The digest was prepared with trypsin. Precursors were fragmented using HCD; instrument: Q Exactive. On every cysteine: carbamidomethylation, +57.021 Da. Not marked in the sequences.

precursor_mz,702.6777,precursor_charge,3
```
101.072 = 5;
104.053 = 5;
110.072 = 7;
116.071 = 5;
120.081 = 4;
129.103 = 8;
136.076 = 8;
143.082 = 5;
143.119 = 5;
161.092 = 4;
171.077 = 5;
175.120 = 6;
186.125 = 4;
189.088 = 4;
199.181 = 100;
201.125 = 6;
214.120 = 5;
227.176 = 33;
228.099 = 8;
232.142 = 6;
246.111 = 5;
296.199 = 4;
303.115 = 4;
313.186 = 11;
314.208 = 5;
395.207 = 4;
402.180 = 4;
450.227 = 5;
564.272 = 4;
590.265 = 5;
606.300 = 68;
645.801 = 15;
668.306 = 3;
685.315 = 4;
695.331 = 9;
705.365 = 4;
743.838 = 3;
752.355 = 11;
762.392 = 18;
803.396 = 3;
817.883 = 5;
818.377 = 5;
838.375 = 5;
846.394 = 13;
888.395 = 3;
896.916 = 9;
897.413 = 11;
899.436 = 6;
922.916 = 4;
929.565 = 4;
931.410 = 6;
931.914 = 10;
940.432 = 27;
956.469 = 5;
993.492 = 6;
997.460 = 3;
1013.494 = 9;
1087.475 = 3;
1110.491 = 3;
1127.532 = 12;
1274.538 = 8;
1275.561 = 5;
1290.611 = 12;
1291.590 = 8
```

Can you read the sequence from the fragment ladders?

Precursor: m/z 702.6777; charge: 3+; neutral mass: 2105.011 Da.

The y series is read from the C-terminus and starts from water plus a proton (19.018):
y1 175.120: +156.102 = R
y2 232.142: +57.022 = G
y3 395.207: +163.065 = Y
y5 606.300: +211.093 = maybe N + P; order not shown
y6 705.365: +99.065 = V
y7 762.392: +57.027 = G
y8 899.436: +137.044 = H
y9 956.469: +57.033 = G
y10 1013.494: +57.025 = G
y11 1127.532: +114.038 = N
y12 1290.611: +163.079 = Y
Step from the final y ion to the whole peptide (MH+): 815.41 = a gap (residues unknown)

b series read N-terminus first; origin at a proton (1.007):
b2 227.176: +226.169 = maybe L/I + L/I
b3 314.208: +87.032 = S

b 314.208 plus y 1290.611 differs from the neutral mass plus two protons by 502.21 = a gap (residues unknown)

Together the steps give {226.169}S{502.21}YNGGHGV{211.093}YGR, with each open stretch written as its mass.

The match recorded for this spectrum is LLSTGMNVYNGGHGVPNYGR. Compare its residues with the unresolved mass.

LL weighs 226.168, for the gap of 226.169.
TGMNV weighs 502.221, for the gap of 502.21.
PN weighs 211.096, for the gap of 211.093.
Total: 2105.011 Da calculated, 2105.011 Da from the precursor.

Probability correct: 99%
Fragment assignments: 175.120 = y1, 232.142 = y2, 395.207 = y3, 606.300 = y5, 705.365 = y6, 762.392 = y7, 899.436 = y8, 450.227 = y8(2+), 956.469 = y9, 1013.494 = y10, 1127.532 = y11, 564.272 = y11(2+), 1290.611 = y12, 645.801 = y12(2+), 695.331 = y13(2+), 752.355 = y14(2+), 817.883 = y15(2+), 846.394 = y16(2+), 896.916 = y17(2+), 940.432 = y18(2+), 227.176 = b2, 314.208 = b3, 1110.491 = y11-17, 743.838 = y14-17(2+), 888.395 = y17-17(2+), 931.410 = y18-18(2+), 931.914 = y18-17(2+), 296.199 = b3-18, 199.181 = a2, 161.092 = internal-ST-28, 171.077 = internal-ST-18, 186.125 = internal-NV-28, 189.088 = internal-ST, 201.125 = internal-LS, 214.120 = internal-NV, 303.115 = internal-GMN, 402.180 = internal-GMNV, 104.053 = M immonium, 110.072 = H immonium, 136.076 = Y immonium, 818.377 = y15(2+) iso1, 897.413 = y17(2+) iso1